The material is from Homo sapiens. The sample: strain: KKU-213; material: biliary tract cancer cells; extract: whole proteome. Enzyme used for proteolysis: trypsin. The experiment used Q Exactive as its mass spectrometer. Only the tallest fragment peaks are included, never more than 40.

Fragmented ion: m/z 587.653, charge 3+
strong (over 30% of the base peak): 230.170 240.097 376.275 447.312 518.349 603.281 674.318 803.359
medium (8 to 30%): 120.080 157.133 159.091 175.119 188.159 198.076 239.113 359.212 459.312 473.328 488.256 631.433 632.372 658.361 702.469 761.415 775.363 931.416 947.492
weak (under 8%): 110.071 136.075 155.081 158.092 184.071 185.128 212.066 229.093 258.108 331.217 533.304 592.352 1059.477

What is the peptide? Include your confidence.
[+229.1629]-EEN[+0.9840]AEQQALAAK[+229.1629], firm

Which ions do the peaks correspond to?
int(AL-CO) (157.133), int(AL) (185.128), intact tag (230.170), int(EQ-H2O) (240.097), int(EQ) (258.108), a1 (331.217), b1 (359.212), y1 (376.275), y2 (447.312), b2 (488.256), y3 (518.349), b3 (603.281), y4 (631.433), b4 (674.318), y5 (702.469), a5 (775.363), b5 (803.359), b6 (931.416), b7 (1059.477)

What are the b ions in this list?
b1, b2, b3, b4, b5, b6 and b7.

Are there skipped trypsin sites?
Missed cleavages: none.

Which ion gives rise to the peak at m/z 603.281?
m/z 603.281 = b3; the first 3 residues (EEN), charge 1+.

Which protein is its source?
Structural maintenance of chromosomes protein 3 (SMC3, Q9UQE7), residues 475 to 486.